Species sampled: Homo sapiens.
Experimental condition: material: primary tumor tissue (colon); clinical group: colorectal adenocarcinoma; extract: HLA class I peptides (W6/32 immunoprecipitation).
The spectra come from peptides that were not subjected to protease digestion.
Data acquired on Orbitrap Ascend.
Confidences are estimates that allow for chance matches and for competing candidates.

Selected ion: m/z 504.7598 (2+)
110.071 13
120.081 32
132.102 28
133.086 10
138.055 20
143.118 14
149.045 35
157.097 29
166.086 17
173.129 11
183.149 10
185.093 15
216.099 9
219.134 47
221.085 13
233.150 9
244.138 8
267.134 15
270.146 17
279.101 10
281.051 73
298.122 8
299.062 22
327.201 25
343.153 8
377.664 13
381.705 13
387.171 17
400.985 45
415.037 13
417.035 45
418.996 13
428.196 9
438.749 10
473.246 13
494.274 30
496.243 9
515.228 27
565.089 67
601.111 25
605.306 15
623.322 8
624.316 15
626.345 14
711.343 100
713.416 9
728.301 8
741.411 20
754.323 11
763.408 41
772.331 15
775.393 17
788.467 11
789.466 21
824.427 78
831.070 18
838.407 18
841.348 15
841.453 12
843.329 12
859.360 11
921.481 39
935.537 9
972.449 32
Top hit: SPLSSRQSF
Estimated probability: 99%
PTMs: none
Molecular formula: C43H69N13O15
Calculated monoisotopic mass: 1007.5036 Da
Cleavages seen: 5 of 8
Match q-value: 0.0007
Protein match: TBC1 domain family member 9B (TBC1D9B, Q66K14)
Species: Homo sapiens
Observed mass: 1007.505 Da
Residues whose order the peaks leave open: S5-S8
Assigned peaks: 711.343 [y6], 824.427 [y7], 921.481 [y8], 120.081 [F immonium], 157.097 [a2], 166.086 [y1], 185.093 [b2], 624.316 [y5], 496.243 [p-NH3^2]